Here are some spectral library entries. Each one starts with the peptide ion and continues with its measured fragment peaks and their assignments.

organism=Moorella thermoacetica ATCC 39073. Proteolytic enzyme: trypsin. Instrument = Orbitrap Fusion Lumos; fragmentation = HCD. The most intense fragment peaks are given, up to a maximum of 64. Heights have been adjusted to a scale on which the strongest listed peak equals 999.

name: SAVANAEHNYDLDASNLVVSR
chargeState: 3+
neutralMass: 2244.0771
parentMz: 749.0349
mzs: [110.071, 131.082, 136.076, 143.118, 159.077, 171.112, 175.119, 178.252, 201.123, 213.124, 229.118, 245.126, 252.109, 258.145, 262.151, 285.156, 329.183, 361.220, 452.192, 460.288, 523.227, 530.200, 573.373, 586.753, 622.282, 637.268, 659.239, 687.414, 700.808, 736.340, 757.419, 758.311, 774.448, 801.895, 828.461, 844.327, 845.485, 893.406, 894.411, 915.357, 943.481, 958.392, 958.958, 959.454, 960.510, 977.460, 985.965, 994.481, 994.979, 1014.426, 1036.003, 1044.014, 1057.453, 1072.432, 1073.620, 1074.610, 1143.471, 1155.466, 1172.495, 1188.615, 1285.575, 1351.693, 1400.597, 1465.732]
intensities: [117, 606, 130, 101, 578, 96, 302, 305, 84, 221, 115, 97, 95, 564, 304, 110, 127, 631, 99, 999, 116, 126, 451, 151, 102, 98, 97, 564, 120, 86, 90, 115, 985, 181, 96, 170, 782, 115, 153, 269, 147, 140, 99, 153, 942, 92, 175, 259, 477, 170, 91, 161, 136, 156, 236, 140, 315, 151, 589, 251, 108, 210, 133, 218]
label: ["imm. H", "a2", "imm. Y", "internal AV-CO", "b2", "internal AV", "y1", null, "internal DL-CO", null, "internal DL", "y2-NH3", "internal HN", "b3", "y2", "internal VAN", "b4", "y3", "internal NAEH", "y4", null, "internal HNYD", "y5", "b11++", null, null, null, "y6", "b13++", null, "y7-NH3", null, "y7", "y14++", "y8-NH3", null, "y8", "b17++", "b9", null, "y9-NH3", null, "y17++", "y17++ isotope", "y9", null, "y18-NH3++", "y18++", "y18++ isotope", null, "b20++", "y19++", null, null, null, null, null, "b11-NH3", "b11", "y11", "b12", "y12", "b13", "y13"]
Conf.: secure, 99%

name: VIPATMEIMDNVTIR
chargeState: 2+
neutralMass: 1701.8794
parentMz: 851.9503
mzs: [110.072, 129.102, 136.076, 141.103, 143.118, 169.097, 171.113, 175.119, 178.237, 178.256, 183.150, 185.165, 202.087, 209.104, 220.096, 229.155, 243.134, 247.108, 252.109, 265.118, 270.145, 275.103, 293.114, 300.155, 301.130, 304.130, 332.126, 338.146, 350.136, 363.204, 381.151, 417.214, 445.211, 480.259, 495.191, 508.254, 530.230, 602.365, 608.278, 609.293, 637.293, 643.323, 671.316, 717.387, 769.412, 800.359, 809.867, 810.366, 834.379, 848.430, 904.417, 931.402, 948.416, 961.514, 970.461, 1017.492, 1061.506, 1090.555, 1111.488, 1116.565, 1221.595, 1322.646, 1393.695, 1490.736]
intensities: [537, 139, 488, 123, 400, 177, 183, 163, 111, 136, 121, 158, 120, 109, 107, 829, 109, 538, 165, 999, 213, 653, 126, 168, 128, 106, 104, 171, 195, 159, 114, 216, 117, 108, 114, 140, 133, 203, 141, 147, 136, 157, 208, 151, 277, 169, 115, 131, 160, 383, 153, 118, 318, 365, 145, 197, 231, 365, 124, 118, 240, 303, 147, 265]
label: [null, null, null, null, null, null, null, "y1", null, null, null, "a2", null, null, null, null, null, null, null, null, null, null, null, null, null, null, null, null, null, null, null, null, null, null, null, null, null, "y5", null, null, null, null, null, "y6", null, null, null, null, null, "y7", null, null, null, "y8", null, null, null, "y9", null, null, "y10", "y11", null, "y13"]
Conf.: secure, 99%

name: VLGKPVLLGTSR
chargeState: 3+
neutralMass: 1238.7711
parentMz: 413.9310
mzs: [110.071, 120.081, 129.103, 130.087, 136.076, 143.118, 147.113, 157.134, 158.092, 169.097, 169.134, 171.113, 173.129, 175.119, 178.240, 183.112, 183.149, 185.092, 185.129, 185.165, 186.124, 187.108, 197.128, 199.109, 199.180, 200.140, 201.123, 202.083, 211.144, 213.160, 227.175, 228.135, 244.165, 259.141, 272.172, 310.213, 324.228, 338.183, 356.177, 357.219, 363.200, 392.178, 396.167, 402.213, 404.226, 405.185, 405.238, 420.221, 421.760, 467.340, 485.251, 495.331, 503.294, 533.305, 556.350, 594.396, 596.285, 614.303, 616.378, 646.390, 707.483, 713.432, 745.458, 842.510]
intensities: [58, 60, 417, 65, 117, 68, 84, 121, 74, 60, 148, 117, 282, 343, 82, 48, 639, 127, 44, 511, 207, 144, 158, 62, 88, 61, 105, 51, 563, 190, 46, 46, 90, 55, 628, 174, 76, 65, 103, 435, 44, 153, 84, 61, 599, 85, 103, 530, 99, 66, 164, 44, 999, 307, 126, 79, 76, 298, 708, 218, 102, 308, 77, 480]
label: [null, null, null, null, null, null, null, null, "y1-NH3", null, null, null, null, "y1", null, null, null, null, null, "a2", null, null, null, null, null, null, null, null, null, "b2", null, null, null, null, null, "internal PVL", null, null, null, null, "y3", null, null, "y4-H2O", null, null, null, "y4", "y8++", null, null, "b5", null, "y5", null, "b6", null, null, null, "y6", "b7", null, "y7", "y8"]
Conf.: secure, 99%

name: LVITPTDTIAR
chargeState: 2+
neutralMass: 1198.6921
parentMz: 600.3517
mzs: [110.072, 120.081, 136.076, 143.082, 156.077, 175.119, 178.242, 185.165, 187.144, 213.160, 215.139, 255.145, 272.172, 273.136, 326.245, 355.235, 375.197, 385.257, 387.212, 390.168, 403.221, 403.721, 412.224, 412.727, 426.160, 437.737, 460.288, 480.256, 483.185, 484.190, 484.323, 485.187, 486.329, 494.197, 512.183, 513.178, 515.261, 525.743, 575.318, 590.779, 591.273, 676.358, 685.399, 686.385, 692.334, 714.238, 715.230, 750.320, 756.398, 773.416, 813.312, 814.307, 823.451, 824.450, 825.450, 827.865, 828.369, 830.441, 874.464, 912.422, 913.408, 927.395, 987.548, 1050.479]
intensities: [383, 62, 171, 57, 50, 224, 82, 467, 63, 392, 147, 126, 189, 60, 73, 94, 53, 81, 339, 81, 60, 80, 123, 171, 119, 56, 110, 84, 71, 104, 187, 126, 64, 49, 62, 91, 94, 55, 51, 245, 102, 87, 84, 383, 90, 66, 104, 67, 64, 999, 61, 113, 87, 95, 106, 50, 61, 97, 470, 69, 94, 71, 622, 54]
label: [null, null, null, null, null, "y1", null, "a2", "internal IT-CO", "b2", "internal IT", null, null, null, "b3", null, null, null, "y7++", null, null, null, null, null, null, "y8++", "y4", null, null, null, null, null, null, null, null, null, null, null, "y5", null, null, "y6", null, null, null, null, null, null, null, "y7", null, null, "b8-H2O", null, null, null, null, null, "y8", null, null, null, "y9", null]
Conf.: secure, 99%

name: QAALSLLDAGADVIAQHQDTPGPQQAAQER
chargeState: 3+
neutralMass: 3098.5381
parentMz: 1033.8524
mzs: [110.072, 155.081, 172.108, 175.119, 178.240, 182.093, 183.077, 183.149, 200.103, 201.124, 211.144, 253.130, 254.114, 270.181, 271.140, 304.161, 339.202, 366.215, 367.193, 382.211, 432.220, 436.220, 453.245, 454.231, 503.258, 529.221, 549.310, 566.329, 574.297, 642.309, 781.866, 794.446, 849.940, 881.418, 927.463, 984.480, 987.497, 1028.172, 1064.522, 1081.540, 1108.575, 1109.037, 1138.563, 1144.560, 1182.586, 1202.074, 1202.567, 1258.610, 1259.595, 1297.613, 1315.151, 1358.676, 1388.666, 1389.667, 1408.650, 1425.670, 1487.726, 1488.724, 1562.735, 1690.792, 1697.884, 1698.872, 1761.828, 1762.804]
intensities: [82, 129, 156, 199, 119, 108, 86, 123, 388, 109, 135, 157, 151, 278, 516, 89, 129, 97, 118, 82, 77, 217, 151, 166, 125, 93, 95, 81, 123, 87, 134, 79, 148, 107, 139, 149, 122, 99, 75, 999, 78, 140, 88, 217, 600, 157, 257, 198, 103, 304, 84, 151, 139, 209, 92, 267, 96, 161, 271, 89, 183, 462, 206, 172]
label: ["imm. H", "internal PG", "a2", "y1", null, "b2-H2O", "b2-NH3", null, "b2", "internal LS", null, "b3-H2O", "b3-NH3", null, "b3", "y2", null, "b4-H2O", null, null, "y3", null, "b5-H2O", "b5-NH3", "y4", null, null, "b6-H2O", "y5", null, "y14++", "b8-H2O", null, "y16++", "y8", "y9", "y18++", "p-NH3+++", "y10-NH3", "y10", null, "y21++", null, "y22++", "y11", "y23++", "y23++ isotope", "y24++", null, "y12", "y25++", "y26++", null, null, "y13-NH3", "y13", null, null, "y14", "y15", null, null, "y16", null]
Conf.: secure, 99%